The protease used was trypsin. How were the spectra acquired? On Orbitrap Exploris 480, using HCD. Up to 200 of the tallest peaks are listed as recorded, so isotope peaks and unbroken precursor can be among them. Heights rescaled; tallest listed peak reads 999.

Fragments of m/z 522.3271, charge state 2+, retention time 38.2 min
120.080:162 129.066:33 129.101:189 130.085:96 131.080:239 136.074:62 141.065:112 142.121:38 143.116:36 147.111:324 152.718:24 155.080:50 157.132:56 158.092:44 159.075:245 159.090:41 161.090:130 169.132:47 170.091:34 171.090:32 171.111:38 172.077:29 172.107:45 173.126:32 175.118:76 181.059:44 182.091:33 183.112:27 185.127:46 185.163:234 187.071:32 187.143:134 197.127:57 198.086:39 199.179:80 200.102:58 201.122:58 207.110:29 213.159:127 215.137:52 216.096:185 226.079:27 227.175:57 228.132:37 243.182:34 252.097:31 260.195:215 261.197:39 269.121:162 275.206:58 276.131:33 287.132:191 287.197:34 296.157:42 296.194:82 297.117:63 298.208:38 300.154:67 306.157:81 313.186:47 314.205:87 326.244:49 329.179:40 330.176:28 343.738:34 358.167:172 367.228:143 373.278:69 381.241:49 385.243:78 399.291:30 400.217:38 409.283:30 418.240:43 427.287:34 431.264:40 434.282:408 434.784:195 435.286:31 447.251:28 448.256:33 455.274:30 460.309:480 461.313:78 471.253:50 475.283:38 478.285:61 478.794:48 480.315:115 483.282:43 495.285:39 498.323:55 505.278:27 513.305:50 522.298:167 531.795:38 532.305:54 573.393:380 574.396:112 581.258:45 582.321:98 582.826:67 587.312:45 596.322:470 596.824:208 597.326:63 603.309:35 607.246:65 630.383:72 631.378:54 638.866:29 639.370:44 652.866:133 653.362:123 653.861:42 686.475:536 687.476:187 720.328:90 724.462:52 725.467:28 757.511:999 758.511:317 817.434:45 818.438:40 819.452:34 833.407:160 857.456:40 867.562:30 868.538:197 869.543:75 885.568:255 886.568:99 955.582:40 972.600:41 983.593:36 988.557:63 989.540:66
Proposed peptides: {"ASQALISIIK": 0.99}
Modified residues: none
Calculated mass: 1042.6386 Da
Error: +1.0 ppm
Bonds covered: 9 of 9
Neutral mass: 1042.640 Da
Order not shown by the fragments: none
Peaks accounted for:
- y(1)-H2O, 129.101
- y(1)-NH3, 130.085
- a(2), 131.080
- b(2)-H2O, 141.065
- y(1), 147.111
- int(AL-CO), 157.132
- b(2), 159.075
- int(QA-CO), 172.107
- int(IS-CO), 173.126
- int(IS-H2O), 183.112
- int(AL), 185.127
- int(SQ-H2O), 198.086
- int(LI-CO), 199.179
- int(QA), 200.102
- int(IS), 201.122
- int(SQ), 216.096
- int(LI), 227.175
- y(2), 260.195
- y(2) iso1, 261.197
- b(3)-H2O, 269.121
- b(3), 287.132
- y(5)²⁺, 287.197
- int(LIS-H2O), 296.194
- int(ALI), 298.208
- int(QAL), 313.186
- int(LIS), 314.205
- a(4), 330.176
- y(6)²⁺, 343.738
- b(4), 358.167
- y(3), 373.278
- int(ALIS), 385.243
- int(SQAL), 400.217
- int(LISI), 427.287
- y(8)-H2O²⁺, 434.282
- y(8)-H2O²⁺ iso1, 434.784
- y(8)-H2O²⁺ iso2, 435.286
- y(4), 460.309
- y(4) iso1, 461.313
- b(5), 471.253
- y(9)-NH3²⁺, 478.285
- y(5), 573.393
- y(5) iso1, 574.396
- y(6), 686.475
- y(6) iso1, 687.476
- y(7), 757.511
- y(7) iso1, 758.511
- y(8)-H2O, 867.562
- y(8)-NH3, 868.538
- y(8)-NH3 iso1, 869.543
- y(8), 885.568
- y(8) iso1, 886.568
- y(9)-NH3, 955.582
- y(9), 972.600